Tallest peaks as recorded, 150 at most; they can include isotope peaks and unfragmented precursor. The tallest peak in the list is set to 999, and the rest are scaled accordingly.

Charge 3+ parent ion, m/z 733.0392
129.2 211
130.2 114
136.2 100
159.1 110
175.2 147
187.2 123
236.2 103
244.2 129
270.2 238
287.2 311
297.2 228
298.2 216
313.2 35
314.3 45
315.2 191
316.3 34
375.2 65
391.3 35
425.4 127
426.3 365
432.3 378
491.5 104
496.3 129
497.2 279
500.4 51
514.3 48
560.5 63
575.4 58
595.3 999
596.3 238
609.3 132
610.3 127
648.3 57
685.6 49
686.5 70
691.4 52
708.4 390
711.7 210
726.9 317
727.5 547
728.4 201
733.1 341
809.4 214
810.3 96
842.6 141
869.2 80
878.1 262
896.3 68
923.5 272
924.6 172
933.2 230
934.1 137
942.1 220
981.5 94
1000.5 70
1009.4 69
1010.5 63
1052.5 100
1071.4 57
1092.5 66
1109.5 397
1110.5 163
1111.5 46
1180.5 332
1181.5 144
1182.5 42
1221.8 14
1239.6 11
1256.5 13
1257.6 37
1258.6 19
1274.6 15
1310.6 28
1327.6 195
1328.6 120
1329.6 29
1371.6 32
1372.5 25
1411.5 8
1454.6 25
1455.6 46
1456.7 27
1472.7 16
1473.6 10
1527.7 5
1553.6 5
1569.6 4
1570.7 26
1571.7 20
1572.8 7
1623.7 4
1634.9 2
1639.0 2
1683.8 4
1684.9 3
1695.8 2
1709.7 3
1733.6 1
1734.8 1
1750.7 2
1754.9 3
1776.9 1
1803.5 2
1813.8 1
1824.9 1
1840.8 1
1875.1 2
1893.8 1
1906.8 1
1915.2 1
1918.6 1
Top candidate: QWQAIDKFAGENTIYGSIR (prob. 99%)
Chemical formula: C99H149N27O30 | Share of listed intensity explained: 69% | Backbone bonds with an ion: 16 of 18 | Precursor neutral mass: 2196.096 Da | Order not shown by the fragments: Q1-W2, S17-I18
Fragment annotation: 175.2 = y1 +R, 375.2 = y3 +SI, 432.3 = y4 +G, 595.3 = y5 +Y, 708.4 = y6 +I, 809.4 = y7 +T, 923.5 = y8 +N, 1052.5 = y9 +E, 1109.5 = y10 +G, 1180.5 = y11 +A, 1327.6 = y12 +F, 1455.6 = y13 +K, 1570.7 = y14 +D, 1683.8 = y15 +I, 842.6 = y15 2+, 1754.9 = y16 +A, 878.1 = y16 2+, 942.1 = y17 2+ +Q, 315.2 = b2 +QW, 514.3 = b4 +QA, 314.3 = b5 2+ +I, 1274.6 = b11, 270.2 = y2-H2O, 691.4 = y6-NH3, 1092.5 = y10-NH3, 1310.6 = y12-NH3, 869.2 = y16-H2O 2+, 933.2 = y17-H2O 2+, 297.2 = b2-H2O, 426.3 = b3-NH3, 496.3 = b4-H2O, 497.2 = b4-NH3, 609.3 = b5-H2O, 1000.5 = b8-NH3, 1257.6 = b11-NH3, 1371.6 = b12-NH3, 287.2 = a2, 726.9 = precursor-H2O 3+, 136.2 = imm(Y), 159.1 = imm(W), 596.3 = y5 iso1, 810.3 = y7 iso1, 924.6 = y8 iso1, 1110.5 = y10 iso1, 1181.5 = y11 iso1, 1258.6 = b11-NH3 iso1, 1328.6 = y12 iso1, 1372.5 = b12-NH3 iso1, 1456.7 = y13 iso1, 1571.7 = y14 iso1, 1684.9 = y15 iso1

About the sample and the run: Cleavage enzyme: trypsin. Tandem mass spectra were obtained on Orbitrap Fusion by means of HCD fragmentation. Fragment m/z values are accurate only to about 0.5.